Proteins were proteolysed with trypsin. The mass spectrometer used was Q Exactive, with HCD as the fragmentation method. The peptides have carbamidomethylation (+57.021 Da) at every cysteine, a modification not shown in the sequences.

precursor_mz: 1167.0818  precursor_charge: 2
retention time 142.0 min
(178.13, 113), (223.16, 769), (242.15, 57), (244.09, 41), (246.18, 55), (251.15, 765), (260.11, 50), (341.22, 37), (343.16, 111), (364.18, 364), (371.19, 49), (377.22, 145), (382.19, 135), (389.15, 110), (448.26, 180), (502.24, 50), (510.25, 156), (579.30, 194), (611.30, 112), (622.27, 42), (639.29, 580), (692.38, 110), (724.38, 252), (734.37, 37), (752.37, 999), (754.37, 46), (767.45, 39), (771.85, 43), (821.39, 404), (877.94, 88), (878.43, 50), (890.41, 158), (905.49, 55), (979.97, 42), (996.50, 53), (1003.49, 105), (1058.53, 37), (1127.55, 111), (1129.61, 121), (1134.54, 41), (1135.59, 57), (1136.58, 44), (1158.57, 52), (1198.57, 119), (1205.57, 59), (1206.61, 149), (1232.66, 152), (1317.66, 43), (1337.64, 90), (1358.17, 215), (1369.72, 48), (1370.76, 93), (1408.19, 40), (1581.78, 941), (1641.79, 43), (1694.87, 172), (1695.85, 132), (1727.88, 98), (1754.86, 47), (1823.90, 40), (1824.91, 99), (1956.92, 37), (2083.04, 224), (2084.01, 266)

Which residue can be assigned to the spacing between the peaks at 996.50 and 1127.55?
The match is methionine (M): gap 131.05, residue mass 131.04.

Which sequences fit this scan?
HIMQELPFMATENVIMAMVK (99%)

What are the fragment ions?
223.16: a(2)
244.09: int. EN
246.18: y(2)
251.15: b(2)
260.11: int. MQ
343.16: int. ENV
364.18: b(3)-H2O
371.19: int. QEL
377.22: y(3)
382.19: b(3)
389.15: int. MQE
448.26: y(4)
510.25: b(4)
579.30: y(5)
611.30: a(5)
622.27: b(5)-NH3
639.29: b(5)
692.38: y(6)
724.38: a(6)
734.37: b(6)-H2O
752.37: b(6)
771.85: b(13)^2
821.39: b(14)^2
877.94: b(15)^2
905.49: y(8)
996.50: b(8)
1127.55: b(9)
1135.59: y(10)
1158.57: parent-NH3^2
1198.57: b(10)
1206.61: y(11)
1337.64: y(12)
1581.78: y(14)
1641.79: b(14)
1694.87: y(15)
1754.86: b(15)
1823.90: y(16)
1956.92: b(17)
2083.04: y(18)